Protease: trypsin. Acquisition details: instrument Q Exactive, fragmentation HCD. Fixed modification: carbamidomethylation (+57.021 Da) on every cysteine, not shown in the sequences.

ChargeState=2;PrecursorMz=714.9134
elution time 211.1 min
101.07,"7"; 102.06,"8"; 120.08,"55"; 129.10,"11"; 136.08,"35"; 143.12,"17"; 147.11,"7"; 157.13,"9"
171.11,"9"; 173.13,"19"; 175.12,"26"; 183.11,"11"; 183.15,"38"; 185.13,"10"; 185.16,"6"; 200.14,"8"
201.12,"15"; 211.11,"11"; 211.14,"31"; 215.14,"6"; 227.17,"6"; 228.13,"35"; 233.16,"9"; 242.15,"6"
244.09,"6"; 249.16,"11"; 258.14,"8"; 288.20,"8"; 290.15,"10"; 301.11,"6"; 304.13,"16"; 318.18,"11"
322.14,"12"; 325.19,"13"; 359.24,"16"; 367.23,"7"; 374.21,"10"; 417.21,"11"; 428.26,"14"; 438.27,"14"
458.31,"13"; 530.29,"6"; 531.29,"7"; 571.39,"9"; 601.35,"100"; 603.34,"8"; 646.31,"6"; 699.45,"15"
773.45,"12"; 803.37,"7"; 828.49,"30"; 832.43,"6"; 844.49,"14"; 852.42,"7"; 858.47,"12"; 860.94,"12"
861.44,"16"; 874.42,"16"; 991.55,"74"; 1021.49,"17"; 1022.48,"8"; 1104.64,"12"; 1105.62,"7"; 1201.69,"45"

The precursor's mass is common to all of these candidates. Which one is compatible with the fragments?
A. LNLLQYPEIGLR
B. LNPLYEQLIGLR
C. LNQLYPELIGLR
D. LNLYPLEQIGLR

B; LNPLYEQLIGLR. For the b and y ions, the match counts are 6 for A, 13 for B, 7 for C and 7 for D.

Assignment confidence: 0.99
Marked peaks: Q immonium = 101.07 | E immonium = 102.06 | Y immonium = 136.08 | internal IG-CO = 143.12 | internal IG = 171.11 | y(1) = 175.12 | internal PL-CO = 183.15 | a(2) = 200.14 | b(2)-NH3 = 211.11 | internal PL = 211.14 | internal LI = 227.17 | b(2) = 228.13 | internal QL = 242.15 | y(2) = 288.20 | b(3) = 325.19 | internal PLY = 374.21 | b(4) = 438.27 | y(4) = 458.31 | y(5) = 571.39 | y(10)(2+) = 601.35 | y(6) = 699.45 | y(7) = 828.49 | y(8) = 991.55 | y(9) = 1104.64 | y(10) = 1201.69